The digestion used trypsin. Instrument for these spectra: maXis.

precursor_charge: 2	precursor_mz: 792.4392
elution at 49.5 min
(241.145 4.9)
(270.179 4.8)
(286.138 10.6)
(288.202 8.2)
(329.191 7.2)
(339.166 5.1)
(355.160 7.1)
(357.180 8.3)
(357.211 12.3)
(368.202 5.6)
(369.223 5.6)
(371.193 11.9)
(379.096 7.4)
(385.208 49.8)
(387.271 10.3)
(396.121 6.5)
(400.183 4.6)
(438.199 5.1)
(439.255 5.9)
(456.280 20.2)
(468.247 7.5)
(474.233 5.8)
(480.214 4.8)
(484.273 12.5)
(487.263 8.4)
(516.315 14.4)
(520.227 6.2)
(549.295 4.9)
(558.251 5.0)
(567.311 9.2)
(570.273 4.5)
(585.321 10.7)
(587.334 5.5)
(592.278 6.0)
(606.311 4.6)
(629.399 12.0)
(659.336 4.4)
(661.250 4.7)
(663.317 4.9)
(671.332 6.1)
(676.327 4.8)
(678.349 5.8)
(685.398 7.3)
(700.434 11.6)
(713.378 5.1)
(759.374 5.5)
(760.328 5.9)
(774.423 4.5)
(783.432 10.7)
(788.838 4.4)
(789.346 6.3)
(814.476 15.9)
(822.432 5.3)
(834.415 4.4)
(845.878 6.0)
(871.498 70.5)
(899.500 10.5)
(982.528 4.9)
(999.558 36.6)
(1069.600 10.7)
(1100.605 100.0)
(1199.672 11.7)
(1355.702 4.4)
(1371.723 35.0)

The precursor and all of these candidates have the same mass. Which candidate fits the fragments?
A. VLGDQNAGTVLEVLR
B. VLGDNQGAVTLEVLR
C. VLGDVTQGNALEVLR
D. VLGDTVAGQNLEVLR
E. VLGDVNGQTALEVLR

Answer: C
b and y ions that find a matching peak: 8 for A, 8 for B, 16 for C, 12 for D and 11 for E.

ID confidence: high
Assigned peaks:
b3 270.179
internal LGD 286.138
y2 288.202
a4 357.211
b4 385.208
y3 387.271
a5 456.280
b5 484.273
y4 516.315
b6-H2O 567.311
b6 585.321
y5 629.399
y6 700.434
b7 713.378
parent-H2O^2+ 783.432
y7 814.476
y8 871.498
y9-NH3 982.528
y9 999.558
y10 1100.605
y11 1199.672
y13 1371.723